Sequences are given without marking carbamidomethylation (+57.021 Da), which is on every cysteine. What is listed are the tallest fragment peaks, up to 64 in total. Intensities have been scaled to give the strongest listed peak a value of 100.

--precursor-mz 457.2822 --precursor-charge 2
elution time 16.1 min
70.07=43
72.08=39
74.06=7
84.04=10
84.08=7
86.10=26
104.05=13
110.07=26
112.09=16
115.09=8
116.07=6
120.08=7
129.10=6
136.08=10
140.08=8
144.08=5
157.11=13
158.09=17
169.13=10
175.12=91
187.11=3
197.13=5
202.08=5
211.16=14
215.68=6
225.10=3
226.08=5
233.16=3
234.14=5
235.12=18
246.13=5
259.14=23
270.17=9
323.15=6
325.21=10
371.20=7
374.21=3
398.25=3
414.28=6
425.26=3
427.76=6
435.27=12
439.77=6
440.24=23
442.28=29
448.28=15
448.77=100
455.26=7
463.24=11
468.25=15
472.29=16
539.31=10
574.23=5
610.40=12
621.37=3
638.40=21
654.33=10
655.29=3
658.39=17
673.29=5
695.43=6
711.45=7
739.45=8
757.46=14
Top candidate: RVSVPVTR [0.99]
Mods: none
Chemical formula: C39H72N14O11
Calculated monoisotopic mass: 912.5505 Da
Precursor error: -0.7 ppm
Intensity explained: 61%
Backbone bonds with an ion: 6 of 7
Neutral mass: 912.550 Da
Ion assignments: imm P = 70.07 | imm V = 72.08 | imm T = 74.06 | imm R-NH3 = 112.09 | y1-H2O = 157.11 | y1-NH3 = 158.09 | int VP-CO = 169.13 | y1 = 175.12 | int VS = 187.11 | int VP = 197.13 | y2-NH3 = 259.14 | b5^2+ = 270.17 | a4 = 414.28 | b4-NH3 = 425.26 | b4 = 442.28 | p-H2O^2+ = 448.28 | p-NH3^2+ = 448.77 | y4-NH3 = 455.26 | y4 = 472.29 | a6 = 610.40 | b6-NH3 = 621.37 | b6 = 638.40 | y6 = 658.39 | a7 = 711.45 | b7 = 739.45 | y7 = 757.46
Apparently also in the isolation window: AYHDSVVMPHSK (3+), giving y2 = 234.14 | y3 = 371.20 | y4 = 468.25 | b5 = 574.23 | b6 = 673.29

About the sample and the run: Organism(s): Frankia alni ACN14a. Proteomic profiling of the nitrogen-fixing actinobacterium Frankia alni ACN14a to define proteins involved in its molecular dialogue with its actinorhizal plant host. Experimental condition: strain: ACN14a. The protease here was trypsin. The experiment used Q Exactive as its mass spectrometer.